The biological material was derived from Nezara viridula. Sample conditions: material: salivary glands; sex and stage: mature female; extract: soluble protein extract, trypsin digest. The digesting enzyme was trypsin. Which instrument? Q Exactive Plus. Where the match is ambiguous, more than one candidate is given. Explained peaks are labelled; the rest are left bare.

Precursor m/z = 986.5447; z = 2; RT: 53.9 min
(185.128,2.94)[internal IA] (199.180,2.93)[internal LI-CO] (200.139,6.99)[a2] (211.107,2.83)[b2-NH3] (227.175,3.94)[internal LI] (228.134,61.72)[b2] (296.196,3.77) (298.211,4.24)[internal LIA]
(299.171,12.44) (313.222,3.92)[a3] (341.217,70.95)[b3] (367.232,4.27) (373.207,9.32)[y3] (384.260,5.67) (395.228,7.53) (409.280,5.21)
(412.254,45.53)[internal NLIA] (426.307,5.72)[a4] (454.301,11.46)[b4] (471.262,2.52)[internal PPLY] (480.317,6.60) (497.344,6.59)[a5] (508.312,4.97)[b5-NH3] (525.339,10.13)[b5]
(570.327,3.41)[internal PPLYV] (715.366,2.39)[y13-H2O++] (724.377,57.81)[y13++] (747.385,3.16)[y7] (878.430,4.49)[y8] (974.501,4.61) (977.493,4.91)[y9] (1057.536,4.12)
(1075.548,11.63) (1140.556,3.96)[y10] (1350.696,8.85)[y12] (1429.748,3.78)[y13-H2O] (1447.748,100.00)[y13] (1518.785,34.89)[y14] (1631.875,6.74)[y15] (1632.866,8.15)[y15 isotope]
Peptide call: INLIAPPLYVMTTATPEK [99%]
Modified residues: none
Monoisotopic mass: 1971.0751 Da
Precursor error: -0.1 ppm
Bond coverage: 10 of 17
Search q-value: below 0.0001
Measured neutral mass: 1971.075 Da